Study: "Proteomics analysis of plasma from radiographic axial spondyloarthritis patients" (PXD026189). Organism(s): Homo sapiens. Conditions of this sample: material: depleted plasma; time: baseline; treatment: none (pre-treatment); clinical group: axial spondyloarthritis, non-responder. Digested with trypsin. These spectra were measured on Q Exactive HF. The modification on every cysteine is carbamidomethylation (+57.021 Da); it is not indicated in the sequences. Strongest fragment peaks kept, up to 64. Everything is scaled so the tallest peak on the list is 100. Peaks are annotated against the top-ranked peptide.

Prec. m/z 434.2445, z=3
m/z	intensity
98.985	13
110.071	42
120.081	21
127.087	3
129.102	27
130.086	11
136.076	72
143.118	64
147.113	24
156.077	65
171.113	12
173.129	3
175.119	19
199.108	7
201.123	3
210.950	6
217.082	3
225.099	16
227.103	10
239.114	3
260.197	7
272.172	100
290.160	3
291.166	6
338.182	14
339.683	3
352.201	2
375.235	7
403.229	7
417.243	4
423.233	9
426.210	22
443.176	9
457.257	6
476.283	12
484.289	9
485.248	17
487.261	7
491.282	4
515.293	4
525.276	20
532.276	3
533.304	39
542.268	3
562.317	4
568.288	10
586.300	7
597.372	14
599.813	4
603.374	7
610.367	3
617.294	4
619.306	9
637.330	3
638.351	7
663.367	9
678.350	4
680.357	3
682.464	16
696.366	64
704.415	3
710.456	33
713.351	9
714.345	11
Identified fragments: y1 +K 147.113; y3 +SG 291.166; y5 +TV 491.282; y6 +A 562.317; y7 +T 663.367; b4 426.210; b5 +V 525.276; y1-H2O 129.102; y1-NH3 130.086; y10-NH3^2 487.261
Top hit: RGPDVLTATVSGK [90%]
Modifications: none
Chemical formula: C55H97N17O19
Share of listed intensity explained: 14%
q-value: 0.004
From protein: Inter-alpha-trypsin inhibitor heavy chain H4 (ITIH4, Q14624)
Residues: 500-512
Neutral mass: 1299.712 Da
Cleavage: one end was not made by the enzyme